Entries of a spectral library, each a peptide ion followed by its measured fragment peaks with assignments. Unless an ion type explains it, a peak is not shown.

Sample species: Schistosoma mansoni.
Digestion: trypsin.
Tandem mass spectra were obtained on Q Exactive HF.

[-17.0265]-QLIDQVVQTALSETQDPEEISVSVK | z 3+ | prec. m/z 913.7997
> 227.101 <42> [internal PE]
> 228.133 <30> [internal QV]
> 229.117 <75> [internal ID]
> 244.092 <237> [internal DQ]
> 246.180 <39> [y2]
> 310.211 <50> [a3]
> 327.202 <40> [internal QVV]
> 333.213 <181> [y3]
> 338.206 <253> [b3]
> 343.159 <52> [internal DQV]
> 345.140 <55> [internal TQD]
> 356.145 <147> [internal PEE]
> 357.175 <113> [internal IDQ]
> 453.232 <265> [b4]
> 470.260 <64> [internal LIDQ]
> 519.312 <228> [y5]
> 563.283 <61> [b5-18]
> 581.291 <303> [b5]
> 632.397 <89> [y6]
> 652.367 <48> [a6]
> 680.358 <522> [b6]
> 761.439 <93> [y7]
> 779.427 <139> [b7]
> 890.482 <56> [y8]
> 987.532 <1000> [y9]
> 990.522 <94> [b9-18]
> 1102.562 <603> [y10]
> 1213.595 <75> [y11-17]
> 1230.619 <66> [y11]
> 1331.667 <223> [y12]
Match confidence: 99%

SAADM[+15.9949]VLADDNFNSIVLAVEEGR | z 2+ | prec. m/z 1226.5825
> 175.119 <21> [y1]
> 232.140 <97> [y2]
> 263.069 <54> [internal DM[+15.9949]]
> 334.106 <50> [internal ADM[+15.9949]]
> 345.140 <25> [b4]
> 361.182 <77> [y3]
> 362.138 <38> [internal DM[+15.9949]V]
> 474.166 <100> [b5-18]
> 490.224 <193> [y4]
> 492.175 <40> [b5]
> 527.246 <61> [b6-64]
> 573.234 <60> [b6-18]
> 589.294 <203> [y5]
> 591.245 <89> [b6]
> 660.329 <325> [y6]
> 773.412 <359> [y7]
> 872.481 <308> [y8]
> 985.574 <52> [y9]
> 1072.599 <236> [y10]
> 1186.641 <223> [y11]
> 1333.715 <67> [y12]
> 1447.754 <235> [y13]
> 1562.773 <203> [y14]
> 1677.791 <350> [y15]
> 1731.804 <101> [y16-17]
> 1748.846 <1000> [y16]
> 1861.924 <488> [y17]
Match confidence: 99%

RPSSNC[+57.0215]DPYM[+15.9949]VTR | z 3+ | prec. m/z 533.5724
> 133.043 <81> [imm C(cam)]
> 136.076 <48> [imm Y]
> 175.119 <71> [y1]
> 185.092 <13> [internal PS]
> 233.128 <96> [internal PY-28]
> 254.161 <109> [b2]
> 259.139 <40> [y2-17]
> 261.122 <36> [internal PY]
> 271.636 <13> [b5^2]
> 276.064 <37> [internal C[+57.0215]D]
> 276.166 <49> [y2]
> 341.193 <47> [b3]
> 375.234 <95> [y3]
> 391.695 <34> [y6^2]
> 400.229 <25> [a4]
> 408.157 <26> [internal PYM[+15.9949]]
> 410.214 <37> [b4-18]
> 428.224 <95> [b4]
> 458.271 <281> [y4-64]
> 514.272 <41> [a5]
> 522.269 <206> [y4]
> 542.267 <315> [b5]
> 621.334 <280> [y5-64]
> 674.302 <67> [a6]
> 685.271 <14> [b6-17]
> 685.331 <208> [y5]
> 702.301 <90> [b6]
> 718.387 <1000> [y6-64]
> 782.385 <448> [y6]
> 799.317 <40> [b7-18]
> 800.301 <84> [b7-17]
> 817.324 <559> [b7]
> 833.416 <34> [y7-64]
> 897.416 <13> [y7]
> 1077.430 <13> [b9]
Match confidence: 99%

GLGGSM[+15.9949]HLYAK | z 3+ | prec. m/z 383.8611
> 84.081 <435> [imm K-17]
> 86.097 <1000> [imm L/I]
> 110.071 <138> [imm H]
> 129.102 <285> [y1-18]
> 130.086 <208> [y1-17]
> 136.075 <209> [imm Y]
> 143.118 <785> [a2]
> 147.112 <241> [y1]
> 171.112 <125> [b2]
> 184.072 <20> [internal GGS-18]
> 200.139 <47> [a3]
> 202.081 <24> [internal GGS]
> 218.150 <156> [y2]
> 381.212 <128> [y3]
> 389.700 <25> [y6^2]
> 458.236 <42> [y9-64^2]
> 485.252 <25> [internal HLYA]
> 490.237 <26> [y9^2]
> 494.296 <76> [y4]
> 631.356 <142> [y5]
Match confidence: 99%